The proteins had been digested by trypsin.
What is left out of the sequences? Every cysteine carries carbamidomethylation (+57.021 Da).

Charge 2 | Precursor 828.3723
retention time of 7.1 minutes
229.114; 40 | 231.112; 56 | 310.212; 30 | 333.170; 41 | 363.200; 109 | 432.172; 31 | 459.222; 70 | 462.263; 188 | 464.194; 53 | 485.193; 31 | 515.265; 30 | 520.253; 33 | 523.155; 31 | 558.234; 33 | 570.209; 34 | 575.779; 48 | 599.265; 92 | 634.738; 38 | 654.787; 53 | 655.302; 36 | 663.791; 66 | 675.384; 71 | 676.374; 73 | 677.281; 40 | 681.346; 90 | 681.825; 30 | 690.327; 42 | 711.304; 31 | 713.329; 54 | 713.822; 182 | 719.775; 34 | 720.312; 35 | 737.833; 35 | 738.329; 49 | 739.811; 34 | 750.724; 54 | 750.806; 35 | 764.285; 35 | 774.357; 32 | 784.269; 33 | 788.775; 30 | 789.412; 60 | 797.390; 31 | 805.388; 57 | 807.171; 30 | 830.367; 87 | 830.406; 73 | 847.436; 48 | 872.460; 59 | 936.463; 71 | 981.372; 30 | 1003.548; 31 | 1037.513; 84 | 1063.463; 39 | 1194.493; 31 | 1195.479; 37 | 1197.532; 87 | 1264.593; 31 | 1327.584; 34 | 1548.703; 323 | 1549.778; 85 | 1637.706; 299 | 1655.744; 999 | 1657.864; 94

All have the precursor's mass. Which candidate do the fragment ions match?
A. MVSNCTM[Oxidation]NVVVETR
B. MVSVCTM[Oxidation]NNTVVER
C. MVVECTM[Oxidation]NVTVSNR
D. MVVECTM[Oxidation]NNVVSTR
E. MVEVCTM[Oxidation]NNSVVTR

MVVECTM[Oxidation]NNVVSTR (D).

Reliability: 0.99
Peak identities: 231.112 (b2); 363.200 (y3); 459.222 (b4); 462.263 (y4); 599.265 (y10^2+); 654.787 (y11-18^2+); 663.791 (y11^2+); 675.384 (y6); 713.329 (y12^2+); 720.312 (b6); 789.412 (y7); 872.460 (y8-64); 936.463 (y8); 981.372 (b8); 1037.513 (y9); 1194.493 (b10); 1197.532 (y10); 1655.744 (p)